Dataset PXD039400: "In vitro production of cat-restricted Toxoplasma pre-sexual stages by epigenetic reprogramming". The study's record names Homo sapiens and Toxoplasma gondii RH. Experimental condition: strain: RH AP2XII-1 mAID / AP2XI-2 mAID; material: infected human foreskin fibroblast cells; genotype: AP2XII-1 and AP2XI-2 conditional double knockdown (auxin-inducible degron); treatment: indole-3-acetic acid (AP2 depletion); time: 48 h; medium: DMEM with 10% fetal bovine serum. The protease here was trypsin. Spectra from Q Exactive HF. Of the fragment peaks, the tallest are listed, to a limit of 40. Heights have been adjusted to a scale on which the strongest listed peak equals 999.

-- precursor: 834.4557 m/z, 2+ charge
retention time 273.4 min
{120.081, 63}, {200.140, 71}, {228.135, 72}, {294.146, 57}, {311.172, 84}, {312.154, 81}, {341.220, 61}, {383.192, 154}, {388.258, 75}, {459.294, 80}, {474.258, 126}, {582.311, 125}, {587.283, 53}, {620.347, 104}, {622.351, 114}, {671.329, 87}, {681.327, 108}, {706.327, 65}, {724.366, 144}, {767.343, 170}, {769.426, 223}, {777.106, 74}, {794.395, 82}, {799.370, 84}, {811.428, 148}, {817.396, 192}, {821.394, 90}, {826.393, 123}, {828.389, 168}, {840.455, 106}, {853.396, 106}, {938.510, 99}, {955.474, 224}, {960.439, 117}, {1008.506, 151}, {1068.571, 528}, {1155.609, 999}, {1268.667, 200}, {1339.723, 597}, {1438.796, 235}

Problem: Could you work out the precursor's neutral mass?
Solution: 1666.897 Da, the result of (m/z minus 1.00728) times 2.

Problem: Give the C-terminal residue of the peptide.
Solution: It is lysine (K).

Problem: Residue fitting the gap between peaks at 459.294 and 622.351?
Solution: For a gap of 163.057, the match is tyrosine (Y), with residue mass 163.063.

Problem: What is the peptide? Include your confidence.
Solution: {"QTVALSLDAFYALAGK": 0.99}

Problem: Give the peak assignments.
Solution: {"120.081": "imm. F", "311.172": "b3-H2O", "312.154": "b3-NH3", "383.192": "b4-NH3", "388.258": "y4", "459.294": "y5", "622.351": "y6", "769.426": "y7", "811.428": "b8-NH3", "840.455": "y8", "955.474": "y9", "1068.571": "y10", "1155.609": "y11", "1268.667": "y12", "1339.723": "y13", "1438.796": "y14"}

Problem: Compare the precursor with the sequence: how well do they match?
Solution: Taking 834.4538 as the calculated m/z, the error equals +2.3 ppm.